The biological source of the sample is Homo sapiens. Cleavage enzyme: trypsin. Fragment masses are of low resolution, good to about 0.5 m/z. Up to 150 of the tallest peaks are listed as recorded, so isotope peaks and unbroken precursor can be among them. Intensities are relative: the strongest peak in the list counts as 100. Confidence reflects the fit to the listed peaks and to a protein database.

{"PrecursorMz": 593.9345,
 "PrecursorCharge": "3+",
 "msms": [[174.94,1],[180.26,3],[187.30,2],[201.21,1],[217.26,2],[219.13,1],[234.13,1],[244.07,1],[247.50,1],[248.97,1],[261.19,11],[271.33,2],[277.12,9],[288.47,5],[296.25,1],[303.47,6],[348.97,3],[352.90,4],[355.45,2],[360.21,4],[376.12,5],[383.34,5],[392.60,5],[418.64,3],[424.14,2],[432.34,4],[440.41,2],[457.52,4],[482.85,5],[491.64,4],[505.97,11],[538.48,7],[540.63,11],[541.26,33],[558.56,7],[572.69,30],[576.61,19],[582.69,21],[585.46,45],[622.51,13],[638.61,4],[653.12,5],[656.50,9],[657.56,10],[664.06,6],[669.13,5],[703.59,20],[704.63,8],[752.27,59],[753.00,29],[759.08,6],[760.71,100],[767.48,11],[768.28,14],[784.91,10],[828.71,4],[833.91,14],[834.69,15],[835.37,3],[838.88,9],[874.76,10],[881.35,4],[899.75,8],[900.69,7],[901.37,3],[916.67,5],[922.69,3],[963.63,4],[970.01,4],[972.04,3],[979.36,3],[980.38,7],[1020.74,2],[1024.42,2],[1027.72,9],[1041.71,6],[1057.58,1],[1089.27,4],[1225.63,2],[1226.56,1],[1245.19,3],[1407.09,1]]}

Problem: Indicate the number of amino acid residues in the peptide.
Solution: Peptide length = 15 residues.

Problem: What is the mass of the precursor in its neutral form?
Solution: With 1.00728 as the proton mass, (m/z − 1.00728) × 3 = 1778.782 Da.

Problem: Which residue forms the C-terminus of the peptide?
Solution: Lysine, written K.

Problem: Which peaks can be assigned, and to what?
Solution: 760.71 = y13 2+ or b13 2+ | 541.26 = y5 | 833.91 = y14 2+ | 622.51 = y11 2+ | 767.48 = y7-NH3 | 261.19 = b2 | 1027.72 = y9 | 656.50 = y6 | 432.34 = b7-H2O 2+ | 881.35 = b7 | 271.33 = y5 2+

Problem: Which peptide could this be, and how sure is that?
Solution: {"IM[Oxidation]IM[Dioxidation]TDQDQDGSHIK": "very likely"}

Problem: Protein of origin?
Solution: DNA topoisomerase 2-alpha (TOP2A, P11388), residues 536 to 550; the same sequence is also encoded elsewhere (other genes: 1).